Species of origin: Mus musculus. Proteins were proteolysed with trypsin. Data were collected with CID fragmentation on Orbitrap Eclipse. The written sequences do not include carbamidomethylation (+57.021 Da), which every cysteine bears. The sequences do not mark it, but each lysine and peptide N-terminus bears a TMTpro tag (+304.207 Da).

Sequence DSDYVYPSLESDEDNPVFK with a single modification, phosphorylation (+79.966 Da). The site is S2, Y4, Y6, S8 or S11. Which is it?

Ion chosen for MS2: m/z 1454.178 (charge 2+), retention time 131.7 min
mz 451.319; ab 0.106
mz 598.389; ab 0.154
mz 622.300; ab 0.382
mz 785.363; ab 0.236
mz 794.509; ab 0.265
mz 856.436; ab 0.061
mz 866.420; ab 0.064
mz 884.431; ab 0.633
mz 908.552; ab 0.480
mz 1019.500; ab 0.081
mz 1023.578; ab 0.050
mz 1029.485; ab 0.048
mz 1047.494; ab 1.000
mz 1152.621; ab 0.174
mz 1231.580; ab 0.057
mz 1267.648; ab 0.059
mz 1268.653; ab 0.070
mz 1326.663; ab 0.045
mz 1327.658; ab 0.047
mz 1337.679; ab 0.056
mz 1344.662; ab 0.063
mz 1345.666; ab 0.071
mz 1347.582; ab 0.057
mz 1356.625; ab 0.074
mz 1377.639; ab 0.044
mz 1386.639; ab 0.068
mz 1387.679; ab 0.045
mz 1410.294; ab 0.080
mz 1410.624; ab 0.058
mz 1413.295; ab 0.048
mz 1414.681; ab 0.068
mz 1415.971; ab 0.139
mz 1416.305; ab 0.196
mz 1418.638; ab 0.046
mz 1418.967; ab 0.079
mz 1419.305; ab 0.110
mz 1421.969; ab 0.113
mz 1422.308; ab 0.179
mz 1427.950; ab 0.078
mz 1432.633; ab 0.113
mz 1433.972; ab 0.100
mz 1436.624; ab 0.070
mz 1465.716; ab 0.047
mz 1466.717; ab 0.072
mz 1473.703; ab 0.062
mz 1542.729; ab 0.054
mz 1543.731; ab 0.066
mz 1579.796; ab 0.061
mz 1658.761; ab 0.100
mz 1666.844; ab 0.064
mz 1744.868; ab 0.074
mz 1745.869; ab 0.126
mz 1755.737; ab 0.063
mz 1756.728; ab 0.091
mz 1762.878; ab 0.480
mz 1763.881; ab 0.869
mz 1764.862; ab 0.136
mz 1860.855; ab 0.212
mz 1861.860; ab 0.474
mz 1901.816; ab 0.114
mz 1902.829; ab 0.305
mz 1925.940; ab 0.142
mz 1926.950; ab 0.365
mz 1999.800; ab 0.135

The site that agrees with b8 at 1231.580, b9 at 1344.662 and b10 at 1473.703 is S11 and not S8. Localization to S11 is in line with b6 at 1047.494, b9 at 1344.662 and y13 at 1860.855; localization to Y6 is not. When tested against b4 at 785.363, b5 at 884.431 and b6 at 1047.494, the placement at S11 holds and the placement at Y4 does not. The modification sits at S11, so the peptide is DSDYVYPSLES[Phospho]DEDNPVFK.

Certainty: 99%
Assigned peaks: y1 = 451.319, y2 = 598.389, b3 = 622.300, b4 = 785.363, y4 = 794.509, a5 = 856.436, b5-H2O = 866.420, b5 = 884.431, y5 = 908.552, a6 = 1019.500, y6 = 1023.578, b6-H2O = 1029.485, b6 = 1047.494, y7 = 1152.621, b8 = 1231.580, y8 = 1267.648, y8 isotope = 1268.653, b9-H2O = 1326.663, b9-H2O isotope = 1327.658, b9 = 1344.662, b9 isotope = 1345.666, y10-H3PO4 = 1465.716, y10-H3PO4 isotope = 1466.717, b10 = 1473.703, b11-H3PO4 = 1542.729, b11-H3PO4 isotope = 1543.731, y11-H2O = 1658.761, b12 = 1755.737, b12 isotope = 1756.728, y13-H3PO4 = 1762.878, y13-H3PO4 isotope = 1763.881, y13 = 1860.855, b14-H3PO4 = 1901.816, y14-H3PO4 = 1925.940, b14 = 1999.800